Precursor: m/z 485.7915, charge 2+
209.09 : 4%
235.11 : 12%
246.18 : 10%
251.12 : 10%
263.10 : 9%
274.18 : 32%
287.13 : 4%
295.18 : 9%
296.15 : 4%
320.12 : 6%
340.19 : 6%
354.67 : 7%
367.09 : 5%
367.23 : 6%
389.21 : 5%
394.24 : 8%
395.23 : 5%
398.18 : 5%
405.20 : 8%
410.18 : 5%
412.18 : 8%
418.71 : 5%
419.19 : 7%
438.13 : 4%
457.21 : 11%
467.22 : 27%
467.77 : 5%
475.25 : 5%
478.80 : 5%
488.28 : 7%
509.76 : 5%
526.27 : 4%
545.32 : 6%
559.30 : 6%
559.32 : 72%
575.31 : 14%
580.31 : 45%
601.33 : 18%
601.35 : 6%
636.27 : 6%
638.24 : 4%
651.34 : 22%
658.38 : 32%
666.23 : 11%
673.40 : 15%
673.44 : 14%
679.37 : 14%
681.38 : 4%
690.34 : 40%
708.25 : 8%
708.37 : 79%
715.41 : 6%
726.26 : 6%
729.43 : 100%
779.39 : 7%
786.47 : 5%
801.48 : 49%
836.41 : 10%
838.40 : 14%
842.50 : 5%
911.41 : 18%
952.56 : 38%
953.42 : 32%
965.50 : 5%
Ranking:
  QIAVAVDVR: fairly confident
Modifications: none
Mass error: +7.9 ppm
Backbone bonds with an ion: 7 of 8
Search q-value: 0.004
Organism: Caulobacter vibrioides
Fragment ions:
- 274.18: y2
- 295.18: b3-H2O
- 296.15: b3-NH3
- 389.21: y3
- 394.24: b4-H2O
- 395.23: b4-NH3
- 488.28: y4
- 559.32: y5
- 658.38: y6
- 679.37: b7-H2O
- 729.43: y7
- 842.50: y8

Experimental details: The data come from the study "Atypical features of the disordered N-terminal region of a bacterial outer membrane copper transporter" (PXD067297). Organism: Caulobacter vibrioides NA1000. Sample details: strain: NA1000; medium: PYE. Proteolysis: trypsin. The mass spectrometer was timsTOF Pro.